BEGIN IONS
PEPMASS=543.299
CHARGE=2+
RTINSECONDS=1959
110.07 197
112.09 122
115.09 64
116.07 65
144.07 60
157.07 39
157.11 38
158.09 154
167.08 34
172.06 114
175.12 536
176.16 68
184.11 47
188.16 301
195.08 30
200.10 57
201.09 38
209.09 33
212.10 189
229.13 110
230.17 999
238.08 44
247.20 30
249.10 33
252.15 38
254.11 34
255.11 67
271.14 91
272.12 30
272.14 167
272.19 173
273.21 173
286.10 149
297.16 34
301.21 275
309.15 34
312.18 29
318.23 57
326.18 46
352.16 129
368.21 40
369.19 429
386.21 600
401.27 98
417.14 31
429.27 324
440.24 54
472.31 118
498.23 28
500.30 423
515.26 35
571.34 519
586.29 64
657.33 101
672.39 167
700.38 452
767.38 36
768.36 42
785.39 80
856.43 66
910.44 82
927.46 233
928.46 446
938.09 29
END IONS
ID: [+229.1629]-AQAAEPNR [0.99]
PTMs: a TMT 6/10/11-plex tag on the N-terminus; Formula: C42[13C]4H77N14[15N]O15; Matched intensity: 69%; Protein match: TAF6-like RNA polymerase II p300/CBP-associated factor-associated factor 65 kDa subunit 6L (TAF6L, Q9Y6J9); Position in protein: 374-381; Taxon: Homo sapiens; Observed mass: 1084.583 Da; Residues whose order the peaks leave open: P6-N7
Annotation:
175.12: y_1
386.21: y_3
515.26: y_4
586.29: y_5
657.33: y_6
785.39: y_7
301.21: b_1
429.27: b_2
500.30: b_3
571.34: b_4
700.38: b_5
157.11: y_1-H2O
158.09: y_1-NH3
272.14: y_2-NH3
368.21: y_3-H2O
369.19: y_3-NH3
498.23: y_4-NH3
767.38: y_7-H2O
768.36: y_7-NH3
273.21: a_1
401.27: a_2
472.31: a_3
672.39: a_5
184.11: int. PN-CO
200.10: int. QA
201.09: int. AE
212.10: int. PN
254.11: int. AAE-H2O
271.14: int. QAA
272.12: int. AAE
112.09: immonium R-NH3
230.17: intact tag

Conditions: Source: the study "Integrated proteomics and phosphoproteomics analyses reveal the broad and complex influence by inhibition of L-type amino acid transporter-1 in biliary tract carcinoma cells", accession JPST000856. In terms of species, the sample is from Homo sapiens. The sample was digested using trypsin. The measurements were made on Q Exactive.